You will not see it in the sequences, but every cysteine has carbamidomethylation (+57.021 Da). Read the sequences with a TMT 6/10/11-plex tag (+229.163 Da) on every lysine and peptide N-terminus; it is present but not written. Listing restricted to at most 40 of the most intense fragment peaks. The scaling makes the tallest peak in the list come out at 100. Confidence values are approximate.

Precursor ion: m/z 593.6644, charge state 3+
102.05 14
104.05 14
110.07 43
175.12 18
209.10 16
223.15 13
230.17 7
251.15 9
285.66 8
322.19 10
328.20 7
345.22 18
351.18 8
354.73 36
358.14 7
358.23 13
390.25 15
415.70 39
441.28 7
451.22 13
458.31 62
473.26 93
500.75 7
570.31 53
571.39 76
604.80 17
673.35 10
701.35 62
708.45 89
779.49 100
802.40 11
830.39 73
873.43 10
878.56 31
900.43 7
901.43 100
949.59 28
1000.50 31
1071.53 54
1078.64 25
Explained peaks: y1 +R at 175.12, y3 +GI at 345.22, y4 +L at 458.31, y5 +I at 571.39, y6 +H at 708.45, y6 2+ at 354.73, y7 +A at 779.49, y7 2+ at 390.25, y8 +V at 878.56, y9 +A at 949.59, y10 +E at 1078.64, b1 +Q at 358.23, b2 +D at 473.26, b3 +P at 570.31, b4 +M at 701.35, b5 +E at 830.39, b6 +A at 901.43, b7 +V at 1000.50, b8 +A at 1071.53, b9 2+ +H at 604.80, y3-NH3 at 328.20, y4-NH3 at 441.28, a4 at 673.35, a5 at 802.40, a6 at 873.43, int AH at 209.10, int HI-CO at 223.15, int HI at 251.15, int AHI at 322.19, int PME at 358.14, imm. E at 102.05, imm. M at 104.05, imm. H at 110.07, cleaved tag at 230.17
Possible sequences: {"QDPMEAVAHILGIR": "confident"}
Modified residues: only the fixed ones | Chemical formula: C75[13C]4H132N21[15N]O22S | Mass error: +0.1 ppm | Matched intensity: 93% | Protein: Fatty acid synthase (FASN, A0ABI7YDG3) | Taxon: Felis catus | Precursor neutral mass: 1777.971 Da | Order not fixed by the main ion series: G12-I13

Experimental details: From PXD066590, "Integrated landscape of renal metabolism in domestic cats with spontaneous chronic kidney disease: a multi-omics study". Derived from Felis catus. Sample conditions: material: kidney medulla. Enzyme used for proteolysis: trypsin. Instrument of acquisition: Orbitrap Fusion Lumos.